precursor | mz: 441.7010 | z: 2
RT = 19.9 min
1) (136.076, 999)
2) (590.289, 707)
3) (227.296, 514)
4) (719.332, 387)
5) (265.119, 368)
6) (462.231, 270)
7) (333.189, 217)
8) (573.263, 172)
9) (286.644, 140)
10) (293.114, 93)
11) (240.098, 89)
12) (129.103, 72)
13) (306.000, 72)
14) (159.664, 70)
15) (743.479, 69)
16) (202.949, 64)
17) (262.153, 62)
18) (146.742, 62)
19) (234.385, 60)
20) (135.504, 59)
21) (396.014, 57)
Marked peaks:
y2 +SR: 262.153
y3 +A: 333.189
y4 +E: 462.231
y5 +Q: 590.289
y6 +E: 719.332
b2 +YE: 293.114
y5-NH3: 573.263
y5-H2O²⁺: 286.644
a2: 265.119
imm. Y: 136.076
Proposed sequence: YEQEASR
Assignment confidence: 0.99
Modifications: none
Precursor error: -0.5 ppm
Share of listed intensity explained: 74%
Bond coverage: 5 of 6
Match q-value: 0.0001
Precursor neutral mass: 881.387 Da

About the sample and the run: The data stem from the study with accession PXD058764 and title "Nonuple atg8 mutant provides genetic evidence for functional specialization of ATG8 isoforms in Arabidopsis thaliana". The sample was obtained from Arabidopsis thaliana. Sample details: strain: Col-0; material: seedlings, 7-day-old; extract: streptavidin pull-down of biotinylated proteins, on-bead trypsin digest. The proteins underwent trypsin digestion. Tandem mass spectra were obtained on Orbitrap Exploris 480 by means of HCD fragmentation.